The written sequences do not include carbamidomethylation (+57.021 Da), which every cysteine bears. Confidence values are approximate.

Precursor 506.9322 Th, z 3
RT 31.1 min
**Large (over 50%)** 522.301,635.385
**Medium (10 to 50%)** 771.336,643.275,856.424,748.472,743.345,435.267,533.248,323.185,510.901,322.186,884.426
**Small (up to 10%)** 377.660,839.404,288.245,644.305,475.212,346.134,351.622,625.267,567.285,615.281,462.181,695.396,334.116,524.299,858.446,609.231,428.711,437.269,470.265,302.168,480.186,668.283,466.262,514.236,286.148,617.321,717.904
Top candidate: NNREEQIISLFR [99%]
Formula: C65H107N21O21
Calculated monoisotopic mass: 1517.7950 Da
Precursor error: -13.3 ppm
Intensity explained: 66%
Bond coverage: 7 of 11
Source protein: Endoribonuclease LACTB2 (Lactb2, Q99KR3)
Location: 218-229
Species: Mus musculus
Labelled peaks:
| m/z | ion |
|---|---|
| 286.15 | internal RE |
| 322.19 | y2 |
| 377.66 | b6-NH3^2+ |
| 435.27 | y3 |
| 514.24 | b4 |
| 522.30 | y4 |
| 615.28 | a5 |
| 625.27 | b5-H2O |
| 635.39 | y5 |
| 643.28 | b5 |
| 743.35 | a6 |
| 748.47 | y6 |
| 771.34 | b6 |
| 856.42 | a7 |
| 884.43 | b7 |

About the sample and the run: Sample origin: Mus musculus. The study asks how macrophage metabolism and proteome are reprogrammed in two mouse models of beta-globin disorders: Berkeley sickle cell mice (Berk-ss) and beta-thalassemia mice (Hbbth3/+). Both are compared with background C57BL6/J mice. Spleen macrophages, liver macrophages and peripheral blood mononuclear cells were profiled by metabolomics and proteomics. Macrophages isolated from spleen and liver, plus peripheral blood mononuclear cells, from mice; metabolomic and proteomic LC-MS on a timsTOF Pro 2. Conditions of this sample: material: spleen macrophages; health: beta-thalassemia; genotype: Hbbth3/+ (heterozygous beta1/beta2 globin deletion). Proteolysis was carried out with trypsin. The experiment used timsTOF Pro 2 as its mass spectrometer.